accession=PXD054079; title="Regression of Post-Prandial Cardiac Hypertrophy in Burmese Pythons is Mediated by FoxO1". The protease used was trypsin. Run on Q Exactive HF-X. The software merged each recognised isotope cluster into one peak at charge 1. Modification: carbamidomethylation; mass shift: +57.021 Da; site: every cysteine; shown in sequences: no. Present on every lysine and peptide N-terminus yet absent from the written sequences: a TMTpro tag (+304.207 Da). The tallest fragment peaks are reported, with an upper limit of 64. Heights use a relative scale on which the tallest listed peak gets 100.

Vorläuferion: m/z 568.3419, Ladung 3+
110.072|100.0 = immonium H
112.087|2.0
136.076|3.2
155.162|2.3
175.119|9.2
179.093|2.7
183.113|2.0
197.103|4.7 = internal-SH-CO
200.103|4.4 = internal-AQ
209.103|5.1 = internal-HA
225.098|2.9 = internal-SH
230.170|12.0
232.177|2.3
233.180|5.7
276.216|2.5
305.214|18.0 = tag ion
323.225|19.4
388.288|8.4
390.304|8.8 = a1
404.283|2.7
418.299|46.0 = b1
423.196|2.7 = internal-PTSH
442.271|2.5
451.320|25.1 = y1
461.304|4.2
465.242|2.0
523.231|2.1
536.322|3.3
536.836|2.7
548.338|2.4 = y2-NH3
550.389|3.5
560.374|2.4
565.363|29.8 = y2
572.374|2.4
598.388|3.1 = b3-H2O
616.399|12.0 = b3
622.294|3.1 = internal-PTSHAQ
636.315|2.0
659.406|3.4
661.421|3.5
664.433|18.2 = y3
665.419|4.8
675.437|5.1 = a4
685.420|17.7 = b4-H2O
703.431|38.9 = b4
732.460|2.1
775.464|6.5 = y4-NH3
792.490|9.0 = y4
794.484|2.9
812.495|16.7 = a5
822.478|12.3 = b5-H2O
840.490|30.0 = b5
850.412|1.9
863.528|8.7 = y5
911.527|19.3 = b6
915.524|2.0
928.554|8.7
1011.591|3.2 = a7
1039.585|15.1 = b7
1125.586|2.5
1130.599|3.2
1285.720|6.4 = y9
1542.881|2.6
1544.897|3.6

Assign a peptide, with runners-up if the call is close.
LPTSHAQVNK - 99%

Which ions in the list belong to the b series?
b1, b3, b4, b5, b6 and b7.

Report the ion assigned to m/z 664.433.
At m/z 664.433: y3, corresponding to the last 3 residues (VNK), charge 1+.